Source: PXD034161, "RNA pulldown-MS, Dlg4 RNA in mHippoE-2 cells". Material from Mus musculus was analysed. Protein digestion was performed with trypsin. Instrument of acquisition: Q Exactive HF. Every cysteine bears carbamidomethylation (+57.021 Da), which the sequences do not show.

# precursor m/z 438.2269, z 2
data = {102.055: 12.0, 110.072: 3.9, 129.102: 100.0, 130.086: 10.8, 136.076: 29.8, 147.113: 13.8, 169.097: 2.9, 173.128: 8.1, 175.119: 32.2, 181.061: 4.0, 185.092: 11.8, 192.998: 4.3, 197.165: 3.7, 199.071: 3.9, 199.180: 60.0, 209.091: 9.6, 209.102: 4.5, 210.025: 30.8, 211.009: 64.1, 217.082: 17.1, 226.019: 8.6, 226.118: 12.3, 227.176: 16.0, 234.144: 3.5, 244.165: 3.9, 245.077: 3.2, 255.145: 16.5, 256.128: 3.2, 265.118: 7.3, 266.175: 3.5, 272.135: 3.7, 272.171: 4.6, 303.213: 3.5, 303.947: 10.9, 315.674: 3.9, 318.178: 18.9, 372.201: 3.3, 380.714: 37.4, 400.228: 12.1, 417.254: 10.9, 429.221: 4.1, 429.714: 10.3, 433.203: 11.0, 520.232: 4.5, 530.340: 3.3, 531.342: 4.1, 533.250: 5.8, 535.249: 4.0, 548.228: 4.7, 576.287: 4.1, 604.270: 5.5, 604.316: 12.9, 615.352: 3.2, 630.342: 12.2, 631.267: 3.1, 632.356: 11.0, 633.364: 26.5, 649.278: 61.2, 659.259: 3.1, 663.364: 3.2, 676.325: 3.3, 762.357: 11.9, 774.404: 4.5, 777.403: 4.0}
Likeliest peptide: LLTDDGNK, firm
Modifications: none | Chemical formula: C36H62N10O15 | Calculated mass: 874.4396 Da | Mass error: -0.4 ppm | Intensity explained: 39% | Bond coverage: 6 of 7 | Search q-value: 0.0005 | Protein match: 26S proteasome non-ATPase regulatory subunit 2 (Psmd2, Q8VDM4) | Organism: Mus musculus | Precursor neutral mass: 874.439 Da
Labelled peaks: 129.10 = y1-H2O, 130.09 = y1-NH3, 147.11 = y1, 199.18 = a2, 227.18 = b2, 318.18 = y3, 429.22 = parent-H2O++, 429.71 = parent-NH3++, 433.20 = y4, 548.23 = y5, 631.27 = y6-H2O, 649.28 = y6, 762.36 = y7
Further peaks fit a co-eluting peptide: NKYEDEINKR (3+), giving 175.12 = y1, 303.21 = y2, 417.25 = y3, 530.34 = y4, 535.25 = b4, 774.40 = y6